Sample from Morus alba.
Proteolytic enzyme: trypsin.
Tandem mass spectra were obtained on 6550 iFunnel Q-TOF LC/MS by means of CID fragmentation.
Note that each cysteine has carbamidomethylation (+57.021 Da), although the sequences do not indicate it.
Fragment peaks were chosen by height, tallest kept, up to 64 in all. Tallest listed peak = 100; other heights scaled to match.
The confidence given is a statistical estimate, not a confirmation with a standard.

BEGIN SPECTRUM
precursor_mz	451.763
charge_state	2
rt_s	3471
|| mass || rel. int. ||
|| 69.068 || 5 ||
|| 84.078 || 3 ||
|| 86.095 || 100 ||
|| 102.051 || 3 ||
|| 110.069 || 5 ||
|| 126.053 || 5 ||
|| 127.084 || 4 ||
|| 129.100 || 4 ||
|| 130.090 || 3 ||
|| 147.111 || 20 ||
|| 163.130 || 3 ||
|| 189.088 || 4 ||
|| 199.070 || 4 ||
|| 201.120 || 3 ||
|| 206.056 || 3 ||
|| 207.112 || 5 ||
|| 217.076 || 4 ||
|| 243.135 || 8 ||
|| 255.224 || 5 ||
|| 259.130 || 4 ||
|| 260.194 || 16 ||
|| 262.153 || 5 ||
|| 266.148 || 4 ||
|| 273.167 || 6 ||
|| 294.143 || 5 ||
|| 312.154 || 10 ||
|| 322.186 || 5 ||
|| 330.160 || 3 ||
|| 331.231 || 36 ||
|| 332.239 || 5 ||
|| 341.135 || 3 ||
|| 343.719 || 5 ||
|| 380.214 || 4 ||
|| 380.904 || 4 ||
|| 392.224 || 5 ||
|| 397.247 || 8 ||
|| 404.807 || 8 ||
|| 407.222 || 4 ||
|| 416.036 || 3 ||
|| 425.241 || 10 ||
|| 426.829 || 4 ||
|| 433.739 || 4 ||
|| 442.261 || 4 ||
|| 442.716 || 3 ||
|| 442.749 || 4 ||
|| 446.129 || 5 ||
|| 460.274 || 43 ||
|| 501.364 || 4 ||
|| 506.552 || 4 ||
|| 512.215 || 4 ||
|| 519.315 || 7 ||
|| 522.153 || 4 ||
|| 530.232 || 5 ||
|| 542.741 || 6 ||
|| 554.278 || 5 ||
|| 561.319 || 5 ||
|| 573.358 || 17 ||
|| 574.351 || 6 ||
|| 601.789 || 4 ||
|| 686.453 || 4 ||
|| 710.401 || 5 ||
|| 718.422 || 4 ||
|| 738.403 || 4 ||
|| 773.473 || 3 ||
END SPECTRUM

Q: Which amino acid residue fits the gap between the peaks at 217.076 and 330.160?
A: Difference 113.084, in line with leucine or isoleucine (L/I) (residue mass 113.084).

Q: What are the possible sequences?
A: ESLLEALK
Reliability: secure, 99%

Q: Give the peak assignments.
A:
86.095 imm. L/I
129.100 y1-H2O
147.111 y1
189.088 a2
199.070 b2-H2O
201.120 internal SL
217.076 b2
260.194 y2
312.154 b3-H2O
330.160 b3
331.231 y3
343.719 y6++
425.241 b4-H2O
442.261 y4-H2O
442.749 precursor-H2O++
460.274 y4
554.278 b5-H2O
573.358 y5
686.453 y6
738.403 b7-H2O
773.473 y7